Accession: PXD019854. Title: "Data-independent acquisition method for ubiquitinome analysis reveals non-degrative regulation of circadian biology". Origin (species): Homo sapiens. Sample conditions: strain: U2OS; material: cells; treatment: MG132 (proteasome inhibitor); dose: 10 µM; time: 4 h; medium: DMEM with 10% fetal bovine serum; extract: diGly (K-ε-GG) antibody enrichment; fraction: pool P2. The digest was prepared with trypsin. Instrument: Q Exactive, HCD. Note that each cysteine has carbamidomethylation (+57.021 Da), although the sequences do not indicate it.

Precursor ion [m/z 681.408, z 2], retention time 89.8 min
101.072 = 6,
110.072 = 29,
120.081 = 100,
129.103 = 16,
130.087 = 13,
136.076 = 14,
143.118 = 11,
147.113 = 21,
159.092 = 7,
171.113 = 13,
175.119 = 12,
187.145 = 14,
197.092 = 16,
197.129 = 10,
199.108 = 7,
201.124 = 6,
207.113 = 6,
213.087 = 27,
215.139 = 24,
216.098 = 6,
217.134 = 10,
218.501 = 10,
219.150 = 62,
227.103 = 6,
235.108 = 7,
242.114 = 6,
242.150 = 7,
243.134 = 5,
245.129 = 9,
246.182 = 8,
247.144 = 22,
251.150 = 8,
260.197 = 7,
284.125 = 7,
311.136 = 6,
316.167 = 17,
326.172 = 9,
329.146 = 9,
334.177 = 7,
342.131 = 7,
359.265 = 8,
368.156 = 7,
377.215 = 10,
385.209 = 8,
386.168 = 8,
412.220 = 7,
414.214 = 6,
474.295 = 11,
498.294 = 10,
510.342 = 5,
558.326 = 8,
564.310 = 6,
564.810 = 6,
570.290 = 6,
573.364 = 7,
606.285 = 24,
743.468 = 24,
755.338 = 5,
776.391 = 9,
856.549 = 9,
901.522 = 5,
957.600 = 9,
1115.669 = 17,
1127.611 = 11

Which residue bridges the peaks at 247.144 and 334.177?
The observed gap, 87.033, agrees with the residue mass of serine (S), 87.032.

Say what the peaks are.
m/z 147.113: y1
m/z 246.182: y2
m/z 359.265: y3
m/z 474.295: y4
m/z 573.364: y5
m/z 743.468: y7
m/z 856.549: y8
m/z 957.600: y9
m/z 1115.669: y11
m/z 247.144: b2
m/z 334.177: b3
m/z 129.103: y1-H2O
m/z 130.087: y1-NH3
m/z 316.167: b3-H2O
m/z 219.150: a2
m/z 143.118: internal LG-CO
m/z 171.113: internal LG
m/z 187.145: internal TL-CO
m/z 197.129: internal TL-H2O
m/z 207.113: internal FS-CO
m/z 215.139: internal TL
m/z 235.108: internal FS
m/z 385.209: internal GLVD
m/z 120.081: imm(F)

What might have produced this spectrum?
#1 VFSATLGLVDIVK	99%

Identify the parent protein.
Poly [ADP-ribose] polymerase 1 (PARP1, P09874), residues 552 to 564.

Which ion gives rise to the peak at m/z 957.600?
m/z 957.600 is labelled y9, which refers to the last 9 residues (TLGLVDIVK), charge 1+.

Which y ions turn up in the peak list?
y1, y2, y3, y4, y5, y7, y8, y9 and y11.

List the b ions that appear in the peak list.
b2 and b3.